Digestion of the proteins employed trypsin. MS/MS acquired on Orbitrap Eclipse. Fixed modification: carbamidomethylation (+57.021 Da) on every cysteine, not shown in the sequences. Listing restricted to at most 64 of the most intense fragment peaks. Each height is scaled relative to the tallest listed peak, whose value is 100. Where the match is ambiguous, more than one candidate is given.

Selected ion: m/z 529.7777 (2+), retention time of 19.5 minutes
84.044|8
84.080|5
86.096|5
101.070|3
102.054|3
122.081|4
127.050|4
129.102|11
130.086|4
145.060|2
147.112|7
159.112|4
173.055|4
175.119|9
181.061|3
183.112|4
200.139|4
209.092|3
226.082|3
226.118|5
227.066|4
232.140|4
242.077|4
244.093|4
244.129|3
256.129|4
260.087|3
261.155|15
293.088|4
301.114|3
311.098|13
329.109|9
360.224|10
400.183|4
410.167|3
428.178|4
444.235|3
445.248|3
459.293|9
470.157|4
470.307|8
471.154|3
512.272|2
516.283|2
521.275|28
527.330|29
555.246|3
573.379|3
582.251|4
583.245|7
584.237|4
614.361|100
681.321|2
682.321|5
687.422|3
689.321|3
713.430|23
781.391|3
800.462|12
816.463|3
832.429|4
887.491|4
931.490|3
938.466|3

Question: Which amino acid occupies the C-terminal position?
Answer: K = lysine.

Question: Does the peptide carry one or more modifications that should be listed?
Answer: No modification to report.

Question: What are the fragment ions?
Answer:
- y(1) +K, 147.112
- y(2) +N, 261.155
- y(3) +V, 360.224
- y(4) +V, 459.293
- b(2) +QD, 244.093
- y(1)-H2O, 129.102
- y(1)-NH3, 130.086
- y(2)-NH3, 244.129
- b(2)-H2O, 226.082
- b(2)-NH3, 227.066
- b(5)-H2O, 582.251
- b(6)-H2O, 681.321
- a(1), 101.070
- immonium E-H2O, 84.044
- immonium K-NH3, 84.080
- immonium L/I, 86.096
- immonium E, 102.054

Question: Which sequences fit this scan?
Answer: QDENIVVNK, probability 99%